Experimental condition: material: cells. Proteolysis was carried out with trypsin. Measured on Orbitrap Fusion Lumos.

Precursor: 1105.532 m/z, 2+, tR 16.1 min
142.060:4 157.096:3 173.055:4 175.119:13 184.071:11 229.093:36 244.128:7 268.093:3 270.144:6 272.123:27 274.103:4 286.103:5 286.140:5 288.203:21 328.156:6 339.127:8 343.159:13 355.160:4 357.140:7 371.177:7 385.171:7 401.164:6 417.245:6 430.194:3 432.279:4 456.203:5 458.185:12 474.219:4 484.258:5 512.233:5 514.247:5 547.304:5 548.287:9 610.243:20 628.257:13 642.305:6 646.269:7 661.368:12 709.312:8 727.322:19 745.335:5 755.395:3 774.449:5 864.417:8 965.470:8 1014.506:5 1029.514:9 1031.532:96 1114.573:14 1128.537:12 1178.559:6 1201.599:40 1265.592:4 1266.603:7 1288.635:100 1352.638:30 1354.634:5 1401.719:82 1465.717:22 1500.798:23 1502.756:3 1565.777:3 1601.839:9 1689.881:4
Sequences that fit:
1. DGVADSTVISSM(+15.99)PC(+57.02)LLMELR (very high)
Modified residues: oxidation on M12 and carbamidomethylation on C14; Calculated mass: 2209.0429 Da; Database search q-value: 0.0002; Order not fixed by the main ion series: D1-G2, S6-T7, P13-C14
Fragment ions:
ion	m/z
y11-64	1288.635
y8	1031.532
y12-64	1401.719
y10-64	1201.599
y11	1352.638
b3	272.123
y12	1465.717
y2	288.203
b8-18	727.322
y9-64	1114.573
y1	175.119
b4	343.159
b7-18	628.257
b5	458.185
y5	661.368
y4	548.287
y14-64	1601.839
a3	244.128
b7	646.269
y10 iso1	1266.603
y3	417.245
y9	1178.559
y6	774.449
int(VAD)	286.140
int(PC(+57.02)LL)	484.258
b8	745.335
y8-17	1014.506
y10	1265.592
b2	173.055
int(ADS)	274.103
a5	430.194